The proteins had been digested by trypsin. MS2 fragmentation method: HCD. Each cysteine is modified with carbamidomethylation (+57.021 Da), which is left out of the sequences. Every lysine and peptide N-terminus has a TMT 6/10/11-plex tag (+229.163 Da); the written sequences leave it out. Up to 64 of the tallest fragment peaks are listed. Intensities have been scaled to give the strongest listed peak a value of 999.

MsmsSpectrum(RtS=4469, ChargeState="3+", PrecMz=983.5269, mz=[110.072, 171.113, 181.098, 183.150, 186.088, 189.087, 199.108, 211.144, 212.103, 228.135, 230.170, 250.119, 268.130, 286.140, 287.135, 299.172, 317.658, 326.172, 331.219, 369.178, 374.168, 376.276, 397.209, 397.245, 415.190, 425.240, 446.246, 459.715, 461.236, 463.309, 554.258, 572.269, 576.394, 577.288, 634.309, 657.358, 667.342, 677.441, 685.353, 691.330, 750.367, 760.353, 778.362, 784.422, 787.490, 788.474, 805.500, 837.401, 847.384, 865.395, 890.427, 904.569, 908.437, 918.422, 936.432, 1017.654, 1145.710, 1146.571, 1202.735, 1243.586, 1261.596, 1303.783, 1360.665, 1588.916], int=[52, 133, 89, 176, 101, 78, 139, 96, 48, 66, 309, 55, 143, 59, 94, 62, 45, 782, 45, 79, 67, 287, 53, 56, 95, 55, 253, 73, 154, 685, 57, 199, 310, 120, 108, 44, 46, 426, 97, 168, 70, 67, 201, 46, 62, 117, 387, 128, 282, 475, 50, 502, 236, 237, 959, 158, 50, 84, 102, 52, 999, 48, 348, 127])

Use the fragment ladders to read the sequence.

The precursor's neutral mass is 2947.559 Da, given m/z 983.5269 and charge 3+.

y series read C-terminus first; origin at water plus a proton (19.018):
y1 376.276: +357.258 = K(+229.16)
y2 463.309: +87.033 = S
y3 576.394: +113.085 = L/I
y4 677.441: +101.047 = T
y5 805.500: +128.059 = Q
y6 904.569: +99.069 = V
y7 1017.654: +113.085 = L/I
y8 1145.710: +128.056 = Q
y9 1202.735: +57.025 = G
y10 1303.783: +101.048 = T
y ion 1588.916: +285.133 = a gap (could be E + R, or V + W, in either order)
Remaining mass between the last y ion and MH+: 1359.65 = an unassigned stretch

b series from the N-terminal end, starting value H+ (1.007):
b1 331.219: +330.212 = T with the terminal +229.16
b2 446.246: +115.027 = D
b3 577.288: +131.042 = M
b4 634.309: +57.021 = G
b5 691.330: +57.021 = G
b6 778.362: +87.032 = S
b7 865.395: +87.033 = S
b8 936.432: +71.037 = A
b10 1146.571: +210.139 = a gap (could be L/I + P, in either order)
b11 1261.596: +115.025 = D
b12 1360.665: +99.069 = V

What the steps support is TDMGGSSA[210.139]DV[285.133]TGQLVQTLSK; they leave the rest open. L stands for leucine or isoleucine, which have the same mass.

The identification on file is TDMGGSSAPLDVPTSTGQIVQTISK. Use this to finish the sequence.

PL weighs 210.137, for the gap of 210.139.
PTS weighs 285.132, for the gap of 285.133.
The whole peptide comes to 2947.558 Da, against 2947.559 measured.

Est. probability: 0.99
Marked peaks:
* 171.113 = int PT-CO
* 181.098 = int PT-H2O
* 183.150 = int PL-CO
* 186.088 = int GQ
* 189.087 = int TS
* 199.108 = int PT
* 211.144 = int PL
* 228.135 = int VQ
* 230.170 = whole tag
* 268.130 = int PTS-H2O
* 286.140 = int PTS
* 287.135 = int TGQ
* 299.172 = int GQI
* 326.172 = int PLD
* 331.219 = b1
* 374.168 = int STGQ
* 376.276 = y1
* 397.209 = int APLD
* 425.240 = int PLDV
* 446.246 = b2
* 463.309 = y2
* 572.269 = int PTSTGQ
* 576.394 = y3
* 577.288 = b3
* 634.309 = b4
* 677.441 = y4
* 691.330 = b5
* 750.367 = a6
* 760.353 = b6-H2O
* 778.362 = b6
* 787.490 = y5-H2O
* 788.474 = y5-NH3
* 805.500 = y5
* 837.401 = a7
* 847.384 = b7-H2O
* 865.395 = b7
* 904.569 = y6
* 908.437 = a8
* 918.422 = b8-H2O
* 936.432 = b8
* 1017.654 = y7
* 1145.710 = y8
* 1146.571 = b10
* 1202.735 = y9
* 1243.586 = b11-H2O
* 1261.596 = b11
* 1303.783 = y10
* 1360.665 = b12
* 1588.916 = y13